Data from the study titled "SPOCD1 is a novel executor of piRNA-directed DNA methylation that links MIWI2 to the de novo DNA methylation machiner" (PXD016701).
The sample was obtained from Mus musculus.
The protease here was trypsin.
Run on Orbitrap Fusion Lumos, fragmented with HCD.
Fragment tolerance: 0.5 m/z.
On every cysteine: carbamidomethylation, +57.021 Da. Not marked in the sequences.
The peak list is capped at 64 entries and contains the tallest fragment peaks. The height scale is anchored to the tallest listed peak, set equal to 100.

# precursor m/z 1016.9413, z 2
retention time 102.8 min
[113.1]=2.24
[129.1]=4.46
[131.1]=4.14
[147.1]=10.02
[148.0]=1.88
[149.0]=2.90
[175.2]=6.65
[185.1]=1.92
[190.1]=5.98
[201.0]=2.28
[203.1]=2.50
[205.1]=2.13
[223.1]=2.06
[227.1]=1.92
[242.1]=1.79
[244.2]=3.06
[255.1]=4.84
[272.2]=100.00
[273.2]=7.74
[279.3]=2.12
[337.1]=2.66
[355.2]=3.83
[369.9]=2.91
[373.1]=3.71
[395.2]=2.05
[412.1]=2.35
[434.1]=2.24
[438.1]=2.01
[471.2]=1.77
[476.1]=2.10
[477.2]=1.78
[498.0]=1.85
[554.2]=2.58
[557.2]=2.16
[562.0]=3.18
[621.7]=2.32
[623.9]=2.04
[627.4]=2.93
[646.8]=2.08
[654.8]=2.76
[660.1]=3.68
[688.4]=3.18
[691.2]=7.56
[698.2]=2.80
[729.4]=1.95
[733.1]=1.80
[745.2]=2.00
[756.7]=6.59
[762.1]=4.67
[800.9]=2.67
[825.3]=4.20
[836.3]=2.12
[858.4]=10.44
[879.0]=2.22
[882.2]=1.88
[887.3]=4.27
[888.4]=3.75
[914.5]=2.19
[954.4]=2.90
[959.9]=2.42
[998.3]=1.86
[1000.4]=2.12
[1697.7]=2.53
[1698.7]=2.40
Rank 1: (+42.01)-M(+15.99)EDQEALGFEHMGLDPR
ID confidence: 0.99
Next best: none found
Modifications: acetylation on the N-terminus and oxidation on M1; Chemical formula: C85H129N23O31S2; Precursor mass error: +0.7 ppm; Matched intensity: 54%; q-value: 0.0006; Protein match: Probable ATP-dependent RNA helicase DDX56 (Ddx56, Q9D0R4); Position in protein: 1-17; Residues the ladder does not order: E2-D3, Q4-E5, L7-F9, G13-D15
Matched peaks:
m/z 272.2: y2+
m/z 858.4: b7-NH3+
m/z 691.2: b5+
m/z 175.2: y1+
m/z 190.1: b1+
m/z 255.1: y2-NH3+
m/z 762.1: b6+
m/z 825.3: y7+
m/z 688.4: y6+
m/z 954.4: y8+
m/z 1697.7: y15-NH3+
m/z 1698.7: y15-NH3+ isotope
m/z 434.1: b3+
m/z 914.5: b8-H2O+
m/z 557.2: y5+
m/z 745.2: b6-NH3+